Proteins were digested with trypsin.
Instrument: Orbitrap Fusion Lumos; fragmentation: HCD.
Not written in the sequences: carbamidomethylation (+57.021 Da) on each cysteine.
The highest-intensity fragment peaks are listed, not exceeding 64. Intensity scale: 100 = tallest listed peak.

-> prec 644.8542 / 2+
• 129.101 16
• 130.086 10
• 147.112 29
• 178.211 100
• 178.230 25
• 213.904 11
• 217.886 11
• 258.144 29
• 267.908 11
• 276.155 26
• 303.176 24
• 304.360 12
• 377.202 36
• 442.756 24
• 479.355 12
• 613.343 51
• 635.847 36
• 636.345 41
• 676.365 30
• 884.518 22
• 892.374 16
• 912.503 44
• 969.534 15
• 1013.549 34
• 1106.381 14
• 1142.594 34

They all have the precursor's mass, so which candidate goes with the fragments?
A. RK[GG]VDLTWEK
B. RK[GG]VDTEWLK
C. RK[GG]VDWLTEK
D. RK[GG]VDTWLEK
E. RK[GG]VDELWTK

C

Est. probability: 99%
Matched peaks:
| m/z | ion |
|---|---|
| 147.112 | y1 |
| 276.155 | y2 |
| 377.202 | y3 |
| 676.365 | y5 |
| 613.343 | b4 |
| 912.503 | b6 |
| 1013.549 | b7 |
| 1142.594 | b8 |
| 129.101 | y1-H2O |
| 130.086 | y1-NH3 |
| 258.144 | y2-H2O |
| 635.847 | p-H2O^2+ |
| 636.345 | p-NH3^2+ |